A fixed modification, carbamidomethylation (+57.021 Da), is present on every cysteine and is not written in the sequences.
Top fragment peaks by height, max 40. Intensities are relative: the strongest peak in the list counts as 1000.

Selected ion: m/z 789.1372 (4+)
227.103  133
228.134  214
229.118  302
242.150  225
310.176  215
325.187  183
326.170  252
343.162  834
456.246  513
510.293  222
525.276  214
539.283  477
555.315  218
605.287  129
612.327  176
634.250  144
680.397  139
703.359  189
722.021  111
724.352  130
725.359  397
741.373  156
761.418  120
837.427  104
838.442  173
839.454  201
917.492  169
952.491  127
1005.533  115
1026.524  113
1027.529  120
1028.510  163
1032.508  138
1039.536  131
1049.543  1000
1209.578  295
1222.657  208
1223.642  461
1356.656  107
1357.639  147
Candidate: DLNLVGELQGAALQTNCFCPNLWTQYK
Posterior probability: 99%
Formula: C139H213N37O43S2
Calculated mass: 3152.5059 Da
Precursor neutral mass: 3152.520 Da
Identified fragments:
- 228.134: internal-LN
- 229.118: b2
- 242.150: internal-LQ
- 310.176: y2
- 325.187: internal-PNL
- 343.162: b3
- 456.246: b4
- 525.276: y8++
- 539.283: y4
- 555.315: b5
- 605.287: y9++
- 612.327: b6
- 724.352: b7-NH3
- 725.359: y5
- 741.373: b7
- 837.427: b8-NH3
- 838.442: y6
- 952.491: y7
- 1032.508: y8-NH3
- 1039.536: b10
- 1049.543: y8
- 1209.578: y9
- 1356.656: y10

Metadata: Enzyme used for proteolysis: trypsin. Which fragmentation method? HCD.